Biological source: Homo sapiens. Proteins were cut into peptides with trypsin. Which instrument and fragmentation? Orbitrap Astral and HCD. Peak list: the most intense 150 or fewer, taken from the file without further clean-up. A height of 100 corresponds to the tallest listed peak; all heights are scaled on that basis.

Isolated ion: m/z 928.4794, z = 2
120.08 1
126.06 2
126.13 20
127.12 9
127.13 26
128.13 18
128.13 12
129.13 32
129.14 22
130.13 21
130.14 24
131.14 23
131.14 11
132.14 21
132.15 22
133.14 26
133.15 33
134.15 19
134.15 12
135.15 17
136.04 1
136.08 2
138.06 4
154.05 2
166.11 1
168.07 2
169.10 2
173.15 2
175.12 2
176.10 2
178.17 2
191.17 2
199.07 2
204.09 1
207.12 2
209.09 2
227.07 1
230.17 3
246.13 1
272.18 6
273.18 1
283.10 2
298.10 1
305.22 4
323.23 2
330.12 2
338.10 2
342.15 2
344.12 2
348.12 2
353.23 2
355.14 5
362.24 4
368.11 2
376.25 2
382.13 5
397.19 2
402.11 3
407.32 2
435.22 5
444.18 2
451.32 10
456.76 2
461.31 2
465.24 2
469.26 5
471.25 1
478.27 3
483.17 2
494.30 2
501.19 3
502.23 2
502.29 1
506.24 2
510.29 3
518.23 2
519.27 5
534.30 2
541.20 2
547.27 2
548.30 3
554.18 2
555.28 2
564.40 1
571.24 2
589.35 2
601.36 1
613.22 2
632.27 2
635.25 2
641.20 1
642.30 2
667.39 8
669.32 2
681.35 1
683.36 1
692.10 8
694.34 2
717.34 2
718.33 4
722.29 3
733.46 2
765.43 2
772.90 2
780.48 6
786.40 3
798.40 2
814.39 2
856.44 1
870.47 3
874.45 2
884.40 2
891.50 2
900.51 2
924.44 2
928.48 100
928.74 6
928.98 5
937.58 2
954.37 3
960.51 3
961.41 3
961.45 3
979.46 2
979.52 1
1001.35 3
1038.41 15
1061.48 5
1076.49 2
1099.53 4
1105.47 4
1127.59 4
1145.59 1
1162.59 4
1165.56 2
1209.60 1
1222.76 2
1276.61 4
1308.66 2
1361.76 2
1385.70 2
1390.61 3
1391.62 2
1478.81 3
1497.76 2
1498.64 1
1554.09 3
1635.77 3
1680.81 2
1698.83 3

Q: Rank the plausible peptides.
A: [+304.2071]-EGGYSYDISEK[+304.2071] - 98%

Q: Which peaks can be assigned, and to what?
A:
928.48,parent²⁺
133.15,tag reporter
129.13,tag reporter
127.13,tag reporter
133.14,tag reporter
130.14,tag reporter
131.14,tag reporter
132.15,tag reporter
129.14,tag reporter
130.13,tag reporter
132.14,tag reporter
126.13,tag reporter
134.15,tag reporter
128.13,tag reporter
135.15,tag reporter
128.13,tag reporter
134.15,tag reporter
131.14,tag reporter
451.32,y1
127.12,tag reporter
667.39,y3
780.48,y4
928.98,parent²⁺ iso1
305.22,intact tag
1276.61,b9
1127.59,y7-H2O
961.45,b6
548.30,b3
1308.66,y8
798.40,b5
136.08,imm(Y)
1076.49,b7
1145.59,y7